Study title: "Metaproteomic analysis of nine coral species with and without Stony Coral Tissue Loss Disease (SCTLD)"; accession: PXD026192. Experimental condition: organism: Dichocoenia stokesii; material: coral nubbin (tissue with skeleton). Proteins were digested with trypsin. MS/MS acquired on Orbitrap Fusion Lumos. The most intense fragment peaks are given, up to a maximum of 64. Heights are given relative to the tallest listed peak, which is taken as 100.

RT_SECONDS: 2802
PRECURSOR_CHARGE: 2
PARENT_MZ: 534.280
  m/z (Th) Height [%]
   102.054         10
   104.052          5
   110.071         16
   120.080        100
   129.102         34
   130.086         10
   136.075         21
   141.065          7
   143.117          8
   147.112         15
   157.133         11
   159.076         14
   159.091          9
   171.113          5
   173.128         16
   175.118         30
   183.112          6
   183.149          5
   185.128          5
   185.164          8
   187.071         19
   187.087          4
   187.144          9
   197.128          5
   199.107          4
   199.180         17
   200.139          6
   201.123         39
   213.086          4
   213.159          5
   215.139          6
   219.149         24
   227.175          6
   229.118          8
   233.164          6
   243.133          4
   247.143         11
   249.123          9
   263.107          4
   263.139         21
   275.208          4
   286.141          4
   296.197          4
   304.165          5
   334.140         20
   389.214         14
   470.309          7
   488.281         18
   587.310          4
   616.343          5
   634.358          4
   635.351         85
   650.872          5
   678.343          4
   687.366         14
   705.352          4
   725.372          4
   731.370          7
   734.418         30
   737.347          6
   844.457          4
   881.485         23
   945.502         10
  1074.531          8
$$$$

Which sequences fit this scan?
GEFVFVVDR
Certainty: very strong, 99%

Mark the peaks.
102.054 = Imm-E, 120.080 = Imm-F, 159.076 = a2, 175.118 = y1, 187.071 = b2, 219.149 = int(FV-CO), 247.143 = int(FV), 334.140 = b3, 389.214 = y3, 488.281 = y4, 635.351 = y5, 734.418 = y6, 881.485 = y7

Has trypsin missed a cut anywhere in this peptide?
None present.